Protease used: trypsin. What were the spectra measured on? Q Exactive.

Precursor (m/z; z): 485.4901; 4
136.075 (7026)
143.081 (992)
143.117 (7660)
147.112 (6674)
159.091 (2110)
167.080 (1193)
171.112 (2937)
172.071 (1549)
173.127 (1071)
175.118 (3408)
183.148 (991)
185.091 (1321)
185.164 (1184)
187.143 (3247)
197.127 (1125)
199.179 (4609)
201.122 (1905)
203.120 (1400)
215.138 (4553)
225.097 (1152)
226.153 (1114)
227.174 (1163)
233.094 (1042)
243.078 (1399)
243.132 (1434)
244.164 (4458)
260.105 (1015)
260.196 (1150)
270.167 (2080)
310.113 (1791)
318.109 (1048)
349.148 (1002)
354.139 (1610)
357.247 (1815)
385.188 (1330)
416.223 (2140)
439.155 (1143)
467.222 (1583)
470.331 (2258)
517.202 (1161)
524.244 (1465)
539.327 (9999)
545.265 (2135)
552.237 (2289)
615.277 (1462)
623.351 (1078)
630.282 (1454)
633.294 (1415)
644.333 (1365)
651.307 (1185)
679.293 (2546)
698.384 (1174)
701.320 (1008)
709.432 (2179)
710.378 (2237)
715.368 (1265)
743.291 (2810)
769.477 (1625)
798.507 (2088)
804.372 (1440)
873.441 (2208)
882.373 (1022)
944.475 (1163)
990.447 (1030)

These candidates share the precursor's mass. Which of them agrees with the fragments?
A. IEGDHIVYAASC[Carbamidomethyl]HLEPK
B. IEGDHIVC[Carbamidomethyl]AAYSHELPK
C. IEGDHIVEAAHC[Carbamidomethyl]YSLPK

IEGDHIVC[Carbamidomethyl]AAYSHELPK, option B.

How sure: 99%
Ions assigned:
ion	m/z
imm Y	136.075
y1	147.112
a2	215.138
y2-H2O	226.153
b2	243.132
y2	244.164
int(GDH)	310.113
int(SHE)	354.139
y3	357.247
int(EGDH)	439.155
int(SHEL)	467.222
int(YSHE)	517.202
a5	524.244
b5	552.237
b11^2	615.277
y5	623.351
y6	710.378
y7	873.441
y8	944.475